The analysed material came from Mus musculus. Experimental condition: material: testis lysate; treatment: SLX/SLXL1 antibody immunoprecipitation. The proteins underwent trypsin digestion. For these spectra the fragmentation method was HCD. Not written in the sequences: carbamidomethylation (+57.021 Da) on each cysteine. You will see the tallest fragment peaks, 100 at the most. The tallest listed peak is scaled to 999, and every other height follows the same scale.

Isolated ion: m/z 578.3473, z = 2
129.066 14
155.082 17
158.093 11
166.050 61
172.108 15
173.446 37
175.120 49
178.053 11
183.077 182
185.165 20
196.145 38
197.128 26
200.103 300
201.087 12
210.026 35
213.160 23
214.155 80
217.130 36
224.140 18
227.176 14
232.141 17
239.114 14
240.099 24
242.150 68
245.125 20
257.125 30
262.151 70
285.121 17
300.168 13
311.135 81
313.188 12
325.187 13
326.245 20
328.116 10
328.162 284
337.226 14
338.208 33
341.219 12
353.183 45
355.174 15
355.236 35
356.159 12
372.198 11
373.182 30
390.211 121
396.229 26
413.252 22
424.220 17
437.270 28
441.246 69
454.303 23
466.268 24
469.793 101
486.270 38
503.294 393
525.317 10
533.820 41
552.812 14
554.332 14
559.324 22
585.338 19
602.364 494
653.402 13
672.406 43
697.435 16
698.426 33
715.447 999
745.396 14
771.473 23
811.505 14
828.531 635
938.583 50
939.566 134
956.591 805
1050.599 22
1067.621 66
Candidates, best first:
1) AQQILVLQSR (confidence 99%)
Molecular formula: C50H90N16O15 | Monoisotopic mass: 1154.6772 Da | Bonds covered: 8 of 9 | Species: Mus musculus | Neutral mass: 1154.680 Da | Order taken from the database: A1-Q2
Fragment ions: y1-NH3 = 158.09 | a2 = 172.11 | y1 = 175.12 | b2-NH3 = 183.08 | LV-CO internal = 185.17 | b2 = 200.10 | LV internal = 213.16 | QI-CO internal = 214.16 | IL internal = 227.18 | QI internal = 242.15 | y2-NH3 = 245.13 | QQ internal = 257.13 | y2 = 262.15 | a3 = 300.17 | b3-NH3 = 311.14 | ILV internal = 326.25 | b3 = 328.16 | VLQ internal = 341.22 | QIL internal = 355.24 | y3-H2O = 372.20 | y3-NH3 = 373.18 | y3 = 390.21 | a4 = 413.25 | b4-NH3 = 424.22 | b4 = 441.25 | QILV internal = 454.30 | y8-H2O^2+ = 469.79 | y4-NH3 = 486.27 | y4 = 503.29 | y9-H2O^2+ = 533.82 | b5 = 554.33 | y5-NH3 = 585.34 | y5 = 602.36 | b6 = 653.40 | y6-H2O = 697.44 | y6-NH3 = 698.43 | y6 = 715.45 | y7-NH3 = 811.51 | y7 = 828.53 | y8-H2O = 938.58 | y8-NH3 = 939.57 | y8 = 956.59 | y9-NH3 = 1067.62